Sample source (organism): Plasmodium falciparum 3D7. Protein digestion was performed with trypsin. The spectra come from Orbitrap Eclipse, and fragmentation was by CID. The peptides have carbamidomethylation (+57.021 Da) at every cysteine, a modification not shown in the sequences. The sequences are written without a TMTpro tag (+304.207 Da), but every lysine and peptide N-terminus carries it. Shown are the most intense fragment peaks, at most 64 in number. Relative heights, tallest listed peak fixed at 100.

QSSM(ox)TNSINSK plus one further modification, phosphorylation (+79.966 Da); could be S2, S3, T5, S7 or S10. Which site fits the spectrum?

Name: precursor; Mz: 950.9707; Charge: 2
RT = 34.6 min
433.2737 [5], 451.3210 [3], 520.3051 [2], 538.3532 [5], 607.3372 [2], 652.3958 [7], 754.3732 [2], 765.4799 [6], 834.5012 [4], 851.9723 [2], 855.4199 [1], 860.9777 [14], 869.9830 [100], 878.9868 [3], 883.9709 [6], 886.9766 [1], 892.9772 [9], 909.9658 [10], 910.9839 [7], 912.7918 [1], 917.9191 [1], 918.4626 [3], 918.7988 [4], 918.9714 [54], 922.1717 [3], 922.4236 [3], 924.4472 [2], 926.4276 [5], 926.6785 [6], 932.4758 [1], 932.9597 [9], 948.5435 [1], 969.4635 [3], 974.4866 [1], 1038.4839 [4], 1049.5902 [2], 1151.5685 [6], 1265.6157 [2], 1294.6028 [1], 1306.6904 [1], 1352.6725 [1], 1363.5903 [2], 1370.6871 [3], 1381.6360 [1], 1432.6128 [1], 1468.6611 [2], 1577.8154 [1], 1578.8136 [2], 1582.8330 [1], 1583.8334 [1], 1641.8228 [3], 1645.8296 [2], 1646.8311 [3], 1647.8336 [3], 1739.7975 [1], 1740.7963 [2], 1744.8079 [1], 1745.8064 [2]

The site is S7, that is, QSSM(ox)TNS(ph)INSK. b5 at 855.4199, y5 at 932.4758 and b6 at 969.4635 can be matched with the modification on S7, but not with it on T5. Modification at S7 explains y2 at 538.3532, y3 at 652.3958 and y4 at 765.4799; modification at S10 does not. Fits S7, not S3: b3 at 607.3372, b4 at 754.3732 and b6 at 969.4635.

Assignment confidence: near certain, 99%
Labelled peaks: y1 at 451.3210; y2 at 538.3532; y3 at 652.3958; y4 at 765.4799; y5 at 932.4758; y8 at 1294.6028; y9 at 1381.6360; y10 at 1468.6611; b1 at 433.2737; b2 at 520.3051; b3 at 607.3372; b4 at 754.3732; b5 at 855.4199; b6 at 969.4635; b9 at 1363.5903; y5-H3PO4 at 834.5012; y6-H3PO4 at 948.5435; y7-H3PO4 at 1049.5902; y10-H3PO4 at 1370.6871; b7-H3PO4 at 1038.4839; b8-H3PO4 at 1151.5685; b9-H3PO4 at 1265.6157; b10-H2O at 1432.6128; p-CH4SO 2+ at 918.9714